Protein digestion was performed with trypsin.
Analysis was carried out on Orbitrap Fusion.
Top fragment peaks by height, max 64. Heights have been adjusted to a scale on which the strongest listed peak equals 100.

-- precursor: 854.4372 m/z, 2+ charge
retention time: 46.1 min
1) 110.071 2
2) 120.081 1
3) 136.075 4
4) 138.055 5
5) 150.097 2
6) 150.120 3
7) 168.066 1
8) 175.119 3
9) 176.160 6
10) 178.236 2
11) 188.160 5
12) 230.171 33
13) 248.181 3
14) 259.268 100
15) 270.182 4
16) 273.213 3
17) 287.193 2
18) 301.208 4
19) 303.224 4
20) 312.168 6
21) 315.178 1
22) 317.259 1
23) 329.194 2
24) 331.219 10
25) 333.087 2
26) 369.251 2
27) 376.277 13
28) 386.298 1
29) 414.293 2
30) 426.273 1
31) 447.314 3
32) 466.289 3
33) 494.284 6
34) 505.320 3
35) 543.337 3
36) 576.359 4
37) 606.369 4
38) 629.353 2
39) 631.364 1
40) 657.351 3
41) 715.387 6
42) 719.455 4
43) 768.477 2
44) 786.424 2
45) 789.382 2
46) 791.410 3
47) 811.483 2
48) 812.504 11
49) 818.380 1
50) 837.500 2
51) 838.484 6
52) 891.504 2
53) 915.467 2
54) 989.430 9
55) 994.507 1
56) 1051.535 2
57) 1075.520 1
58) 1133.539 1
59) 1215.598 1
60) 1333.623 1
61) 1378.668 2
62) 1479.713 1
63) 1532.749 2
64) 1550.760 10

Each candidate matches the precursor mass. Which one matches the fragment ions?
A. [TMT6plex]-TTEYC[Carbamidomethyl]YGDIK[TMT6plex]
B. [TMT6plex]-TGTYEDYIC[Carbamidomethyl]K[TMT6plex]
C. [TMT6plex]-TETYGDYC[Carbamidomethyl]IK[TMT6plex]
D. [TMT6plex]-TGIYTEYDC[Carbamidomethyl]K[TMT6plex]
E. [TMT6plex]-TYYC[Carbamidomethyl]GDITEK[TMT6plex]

Answer: E
Ion types: b and y; matched: 2 for A, 2 for B, 2 for C, 2 for D and 10 for E.

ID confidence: confident
Matched peaks: 376.28 [y1], 505.32 [y2], 606.37 [y3], 719.46 [y4], 891.50 [y6], 1051.54 [y7], 331.22 [b1], 494.28 [b2], 657.35 [b3], 989.43 [b6], 303.22 [a1], 466.29 [a2], 629.35 [a3], 333.09 [internal-C[Carbamidomethyl]GD], 136.08 [Imm-Y], 230.17 [intact tag]